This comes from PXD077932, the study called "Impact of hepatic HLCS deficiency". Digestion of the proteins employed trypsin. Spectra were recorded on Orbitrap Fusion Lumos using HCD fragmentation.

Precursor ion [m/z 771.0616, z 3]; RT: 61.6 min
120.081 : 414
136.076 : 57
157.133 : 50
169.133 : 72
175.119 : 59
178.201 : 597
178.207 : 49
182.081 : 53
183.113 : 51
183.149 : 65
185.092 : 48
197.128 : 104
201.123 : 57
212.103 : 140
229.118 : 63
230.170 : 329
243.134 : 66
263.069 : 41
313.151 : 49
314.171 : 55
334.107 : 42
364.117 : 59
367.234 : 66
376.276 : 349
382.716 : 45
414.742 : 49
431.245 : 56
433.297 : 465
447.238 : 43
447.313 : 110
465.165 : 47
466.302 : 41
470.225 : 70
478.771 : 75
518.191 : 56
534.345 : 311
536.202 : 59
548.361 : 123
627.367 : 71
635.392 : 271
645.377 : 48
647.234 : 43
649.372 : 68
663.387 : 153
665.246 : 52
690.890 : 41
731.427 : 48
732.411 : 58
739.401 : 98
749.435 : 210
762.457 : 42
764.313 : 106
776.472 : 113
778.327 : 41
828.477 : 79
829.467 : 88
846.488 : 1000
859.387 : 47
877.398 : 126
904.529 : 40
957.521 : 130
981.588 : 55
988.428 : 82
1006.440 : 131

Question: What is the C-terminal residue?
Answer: K = lysine.

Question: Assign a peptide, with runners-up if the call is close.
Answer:
  VTTM(+15.99)DAELEFAIQPNTTGK(+229.16): confident, 99%

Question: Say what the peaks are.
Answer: 120.081 = Imm-F; 183.113 = b2-H2O; 201.123 = b2; 212.103 = int. PN; 230.170 = tag ion; 243.134 = int. EL; 263.069 = int. M(+15.99)D; 313.151 = int. PNT; 314.171 = int. AEL; 334.107 = int. M(+15.99)DA; 364.117 = int. TM(+15.99)D; 376.276 = y1; 414.742 = y6-H2O^2+; 433.297 = y2; 465.165 = int. TTM(+15.99)D; 478.771 = y7-H2O^2+; 534.345 = y3; 635.392 = y4; 731.427 = y5-H2O; 732.411 = y5-NH3; 749.435 = y5; 764.313 = b7; 828.477 = y6-H2O; 829.467 = y6-NH3; 846.488 = y6; 859.387 = b8-H2O; 877.398 = b8; 957.521 = y7-NH3; 988.428 = b9-H2O; 1006.440 = b9

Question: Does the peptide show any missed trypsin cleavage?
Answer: The peptide contains none.

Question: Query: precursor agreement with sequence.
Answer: The m/z calculates to 771.0611, so the error is +0.6 ppm.

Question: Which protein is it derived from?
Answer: Moesin (Msn, P26041), residues 9 to 27; it is shared, with other genes numbering 2.